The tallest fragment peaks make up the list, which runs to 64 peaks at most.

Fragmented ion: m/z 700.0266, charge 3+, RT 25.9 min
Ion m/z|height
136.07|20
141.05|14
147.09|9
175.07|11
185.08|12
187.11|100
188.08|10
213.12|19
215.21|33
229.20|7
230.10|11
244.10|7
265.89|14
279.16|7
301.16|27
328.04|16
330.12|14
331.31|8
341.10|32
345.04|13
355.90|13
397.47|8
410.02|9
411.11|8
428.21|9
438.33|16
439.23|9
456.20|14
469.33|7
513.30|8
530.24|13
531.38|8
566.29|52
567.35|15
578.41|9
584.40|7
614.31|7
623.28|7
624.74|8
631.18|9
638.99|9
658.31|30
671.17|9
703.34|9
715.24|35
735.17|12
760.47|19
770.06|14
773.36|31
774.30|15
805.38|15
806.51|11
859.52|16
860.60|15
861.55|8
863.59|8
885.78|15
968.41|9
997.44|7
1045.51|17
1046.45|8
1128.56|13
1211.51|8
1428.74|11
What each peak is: {"y1": 147.09, "y3": 301.16, "y5": 469.33, "y6": 566.29, "y7": 703.34, "y8": 760.47, "y9": 859.52, "y11": 1045.51, "y13++": 631.18, "y15": 1428.74, "y15++": 715.24, "b2": 215.21, "b3": 330.12, "y12-H2O++": 578.41, "y16-H2O++": 770.06, "y18-H2O+++": 584.40, "a2": 187.11, "y6 13C": 567.35, "y11 13C": 1046.45}
Potential peptides:
  TLDPDQPASQSVVGHPPAPGK, confident, 99%
Theoretical neutral mass: 2097.0491 Da
Precursor error: +4.2 ppm
Cleavages seen: 12 of 20
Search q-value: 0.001
Precursor neutral mass: 2097.058 Da
Stretches of unproven order: T1-L2, P4-Q6, P7-A8, S9-Q10, S11-V12, P17-A18, P19-G20

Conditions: The biological material was derived from Sus scrofa domesticus. Digest: trypsin. Instrument: Orbitrap Fusion; fragmentation: HCD. Fragment m/z values are accurate only to about 0.5.